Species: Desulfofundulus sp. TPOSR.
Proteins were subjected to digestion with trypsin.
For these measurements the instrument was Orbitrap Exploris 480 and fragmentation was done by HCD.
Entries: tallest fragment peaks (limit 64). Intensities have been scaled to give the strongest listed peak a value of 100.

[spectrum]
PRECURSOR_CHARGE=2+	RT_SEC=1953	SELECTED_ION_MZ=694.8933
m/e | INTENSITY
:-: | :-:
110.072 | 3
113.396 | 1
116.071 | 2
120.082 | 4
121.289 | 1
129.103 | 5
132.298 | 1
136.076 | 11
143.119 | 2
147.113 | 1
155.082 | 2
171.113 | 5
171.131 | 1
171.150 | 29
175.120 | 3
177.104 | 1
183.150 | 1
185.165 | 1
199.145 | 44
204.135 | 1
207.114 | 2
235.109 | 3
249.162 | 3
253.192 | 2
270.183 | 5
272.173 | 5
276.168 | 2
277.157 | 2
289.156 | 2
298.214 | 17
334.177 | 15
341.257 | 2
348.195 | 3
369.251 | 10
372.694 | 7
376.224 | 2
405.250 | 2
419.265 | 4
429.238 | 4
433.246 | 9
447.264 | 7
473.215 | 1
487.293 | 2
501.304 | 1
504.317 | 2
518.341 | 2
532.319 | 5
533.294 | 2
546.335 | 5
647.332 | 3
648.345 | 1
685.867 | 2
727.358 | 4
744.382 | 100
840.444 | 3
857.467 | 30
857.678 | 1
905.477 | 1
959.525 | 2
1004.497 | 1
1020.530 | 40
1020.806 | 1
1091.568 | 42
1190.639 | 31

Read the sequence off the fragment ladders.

A neutral mass of 1387.772 Da follows from the precursor at m/z 694.8933 with charge 2+.

y series, C-terminal residue first, counted from water plus a proton (19.018):
y1 175.120: +156.102 = R
y2 272.173: +97.053 = P
y? 647.332: +375.159 = unidentified residues
y? 744.382: +97.050 = P
y? 857.467: +113.085 = L/I
y? 1020.530: +163.063 = Y
y? 1091.568: +71.038 = A
y? 1190.639: +99.071 = V
End of the y ladder to MH+: 198.14 = perhaps V + V

The b ions, taken from the N-terminus, build up from a proton (1.007):
b2 199.145: +198.138 = perhaps V + V
b3 298.214: +99.069 = V
b4 369.251: +71.037 = A
b5 532.319: +163.068 = Y

That gives [198.138 Da]VAYLP[375.159 Da]PR; these steps do not settle the rest. L stands for leucine or isoleucine, which have the same mass.

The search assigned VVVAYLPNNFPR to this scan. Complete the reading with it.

Gap 198.138 -> VV (198.137)
Gap 375.159 -> NNF (375.154)
Calculated mass 1387.761 Da; observed 1387.772 Da.

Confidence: confident, 99%
Peak assignments: 120.082 -> immonium F, 136.076 -> immonium Y, 143.119 -> int. VA-CO, 171.113 -> int. VA, 171.150 -> a2, 175.120 -> y1, 199.145 -> b2, 207.114 -> int. AY-CO, 235.109 -> int. AY, 249.162 -> int. YL-CO, 270.183 -> int. VVA, 272.173 -> y2, 277.157 -> int. YL, 298.214 -> b3, 334.177 -> int. VAY, 341.257 -> a4, 348.195 -> int. AYL, 369.251 -> b4, 372.694 -> y6^2+, 429.238 -> y7^2+, 433.246 -> int. VVAY, 447.264 -> int. VAYL, 473.215 -> int. PNNF, 504.317 -> a5, 532.319 -> b5, 647.332 -> y5, 727.358 -> y6-NH3, 744.382 -> y6, 840.444 -> y7-NH3, 857.467 -> y7, 1020.530 -> y8, 1091.568 -> y9, 1190.639 -> y10